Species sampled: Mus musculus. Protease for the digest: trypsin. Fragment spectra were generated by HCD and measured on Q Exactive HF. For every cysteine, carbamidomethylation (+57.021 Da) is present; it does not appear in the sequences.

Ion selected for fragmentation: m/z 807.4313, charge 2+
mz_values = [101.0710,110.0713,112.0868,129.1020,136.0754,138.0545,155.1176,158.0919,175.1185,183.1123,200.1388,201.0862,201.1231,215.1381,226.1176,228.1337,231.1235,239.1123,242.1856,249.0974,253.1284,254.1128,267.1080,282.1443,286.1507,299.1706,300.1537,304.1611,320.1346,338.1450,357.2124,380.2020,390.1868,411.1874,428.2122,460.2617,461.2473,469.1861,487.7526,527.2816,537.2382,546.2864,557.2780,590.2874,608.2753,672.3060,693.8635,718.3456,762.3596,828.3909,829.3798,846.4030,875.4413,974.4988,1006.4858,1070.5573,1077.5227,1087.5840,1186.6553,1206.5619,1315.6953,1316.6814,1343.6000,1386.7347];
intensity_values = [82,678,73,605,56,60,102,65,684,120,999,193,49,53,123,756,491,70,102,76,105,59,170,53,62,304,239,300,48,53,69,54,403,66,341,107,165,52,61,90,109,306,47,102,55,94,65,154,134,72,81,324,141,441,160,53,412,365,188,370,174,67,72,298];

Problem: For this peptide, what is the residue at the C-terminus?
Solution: Arginine, i.e. R.

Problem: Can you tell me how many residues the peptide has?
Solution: Number of residues: 14.

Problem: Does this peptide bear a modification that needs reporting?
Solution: No modification to report.

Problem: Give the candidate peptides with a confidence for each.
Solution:
- NIAEVIKQQESAQR: very strong

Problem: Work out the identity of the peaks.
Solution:
200.1388,a2
228.1337,b2
175.1185,y1
974.4988,y8
1087.5840,y9
428.2122,b4
846.4030,y7
299.1706,b3
1386.7347,y12
300.1537,internal-AEV
201.0862,internal-AE
1186.6553,y10
1315.6953,y11
461.2473,y4
718.3456,y6
590.2874,y5
242.1856,internal-IK
527.2816,b5
101.0710,imm. Q
829.3798,y7-17
112.0868,imm. R-17
828.3909,y7-18
411.1874,b4-17
158.0919,y1-17
693.8635,y12^2
286.1507,y2-17
487.7526,y8^2
282.1443,b3-17
1070.5573,y9-17